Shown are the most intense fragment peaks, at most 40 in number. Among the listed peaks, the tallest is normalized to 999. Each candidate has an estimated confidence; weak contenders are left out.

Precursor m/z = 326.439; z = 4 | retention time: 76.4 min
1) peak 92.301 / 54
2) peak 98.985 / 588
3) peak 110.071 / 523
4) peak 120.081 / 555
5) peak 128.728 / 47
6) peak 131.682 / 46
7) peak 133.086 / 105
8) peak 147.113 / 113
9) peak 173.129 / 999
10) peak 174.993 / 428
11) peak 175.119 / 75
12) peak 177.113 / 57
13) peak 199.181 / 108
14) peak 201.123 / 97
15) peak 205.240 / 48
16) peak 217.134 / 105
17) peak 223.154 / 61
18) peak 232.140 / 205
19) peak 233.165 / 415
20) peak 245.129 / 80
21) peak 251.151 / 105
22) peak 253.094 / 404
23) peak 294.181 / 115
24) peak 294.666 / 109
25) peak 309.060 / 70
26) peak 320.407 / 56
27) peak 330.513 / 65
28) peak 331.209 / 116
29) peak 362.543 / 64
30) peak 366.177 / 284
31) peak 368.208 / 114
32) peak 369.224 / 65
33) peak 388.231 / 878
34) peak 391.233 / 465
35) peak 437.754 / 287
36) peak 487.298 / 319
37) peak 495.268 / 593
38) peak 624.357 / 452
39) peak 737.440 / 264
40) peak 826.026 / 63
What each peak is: {"y1": 175.119, "y2": 232.140, "y3": 331.209, "y4": 388.231, "y5": 487.298, "y6": 624.357, "y7": 737.440, "y7 2+": 369.224, "y8 2+": 437.754, "y9 2+": 495.268, "y9 3+": 330.513, "y10 3+": 368.208, "b2": 201.123, "a2": 173.129, "int(HL-CO)": 223.154, "int(HL)": 251.151, "int(DH)": 253.094, "int(LDH)": 366.177, "imm(H)": 110.071}
Putative IDs:
1. SLLDHLHVGVGR [near certain, 99%]
PTMs: none | Formula: C57H95N19O16 | Calculated mass: 1301.7204 Da | Matched intensity: 62% | Order not shown by the fragments: S1-L2

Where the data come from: The sample was prepared from Mus musculus. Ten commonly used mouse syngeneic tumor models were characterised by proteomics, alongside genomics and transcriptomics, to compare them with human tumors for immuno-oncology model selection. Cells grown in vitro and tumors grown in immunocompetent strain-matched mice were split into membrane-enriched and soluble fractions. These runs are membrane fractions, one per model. Conditions of this sample: strain: CT26; tumor type: colorectal cancer; extract: membrane-enriched fraction. Proteolysis was carried out with trypsin. MS2 spectra: HCD, acquired on Q Exactive.